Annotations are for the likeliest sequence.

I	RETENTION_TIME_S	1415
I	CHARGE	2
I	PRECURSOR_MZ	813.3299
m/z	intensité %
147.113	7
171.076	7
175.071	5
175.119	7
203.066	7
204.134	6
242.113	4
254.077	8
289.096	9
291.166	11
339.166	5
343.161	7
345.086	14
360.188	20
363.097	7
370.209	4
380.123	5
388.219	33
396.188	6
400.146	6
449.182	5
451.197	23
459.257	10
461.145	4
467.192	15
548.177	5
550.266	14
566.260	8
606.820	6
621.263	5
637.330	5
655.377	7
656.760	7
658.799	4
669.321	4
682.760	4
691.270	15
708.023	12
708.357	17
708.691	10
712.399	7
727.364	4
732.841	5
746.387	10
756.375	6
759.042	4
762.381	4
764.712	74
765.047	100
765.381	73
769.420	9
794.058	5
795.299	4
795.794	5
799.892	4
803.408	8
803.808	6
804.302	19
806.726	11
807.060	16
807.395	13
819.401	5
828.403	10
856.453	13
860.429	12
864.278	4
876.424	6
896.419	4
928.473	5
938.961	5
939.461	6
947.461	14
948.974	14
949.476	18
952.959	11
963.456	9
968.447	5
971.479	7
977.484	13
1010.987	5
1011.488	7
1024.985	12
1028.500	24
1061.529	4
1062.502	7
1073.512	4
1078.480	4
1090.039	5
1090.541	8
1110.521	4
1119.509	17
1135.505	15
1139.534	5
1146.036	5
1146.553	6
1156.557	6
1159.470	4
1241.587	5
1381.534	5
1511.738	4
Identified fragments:
147.113: y1
204.134: y2
291.166: y3
451.197: y4
550.266: y5
762.381: y7
819.401: y8
876.424: y9
963.456: y10
1078.480: y11
1135.505: y12
203.066: b2
363.097: b3
548.177: b5
864.278: b9
345.086: b3-H2O
175.071: a2
First choice: DSC(+57.02)QGDSGGP(+15.99)VVC(+57.02)SGK
Assignment confidence: doubtful
Precursor neutral mass: 1624.645 Da

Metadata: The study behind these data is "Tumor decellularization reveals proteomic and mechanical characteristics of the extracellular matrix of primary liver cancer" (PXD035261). The sample originates from Homo sapiens. The proteins were cleaved with trypsin. MS instrument: Orbitrap Fusion Lumos | fragmentation: HCD.